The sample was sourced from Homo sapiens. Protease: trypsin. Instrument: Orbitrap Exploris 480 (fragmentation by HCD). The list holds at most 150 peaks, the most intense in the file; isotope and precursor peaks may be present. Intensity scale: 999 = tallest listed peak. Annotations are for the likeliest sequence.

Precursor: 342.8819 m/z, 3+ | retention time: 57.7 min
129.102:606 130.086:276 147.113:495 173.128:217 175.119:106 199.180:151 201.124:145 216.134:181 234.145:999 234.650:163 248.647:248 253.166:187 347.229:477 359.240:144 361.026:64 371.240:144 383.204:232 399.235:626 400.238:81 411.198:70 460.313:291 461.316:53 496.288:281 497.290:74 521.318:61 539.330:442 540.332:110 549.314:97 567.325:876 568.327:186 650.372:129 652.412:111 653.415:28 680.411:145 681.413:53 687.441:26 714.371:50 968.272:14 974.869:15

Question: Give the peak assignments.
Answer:
147.113 y1 +K
234.145 y2 +S
347.229 y3 +L
460.313 y4 +L
399.235 b3 +IRE
496.288 b4 +P
248.647 b4 2+
567.325 b5 +A
680.411 b6 +L
129.102 y1-H2O
130.086 y1-NH3
216.134 y2-H2O
253.166 b2-NH3
549.314 b5-H2O
371.240 a3
539.330 a5
652.412 a6
173.128 internal-LS-CO
201.124 internal-LS
383.204 internal-REP
400.238 b3 M+1
461.316 y4 M+1
497.290 b4 M+1
540.332 a5 M+1
568.327 b5 M+1
653.415 a6 M+1
681.413 b6 M+1

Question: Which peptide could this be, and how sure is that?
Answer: IREPALLSK (almost certain)

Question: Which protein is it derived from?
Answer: Helicase-like transcription factor (HLTF, Q14527), residues 515 to 523.

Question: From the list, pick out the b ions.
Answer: b3, b4, b5 and b6.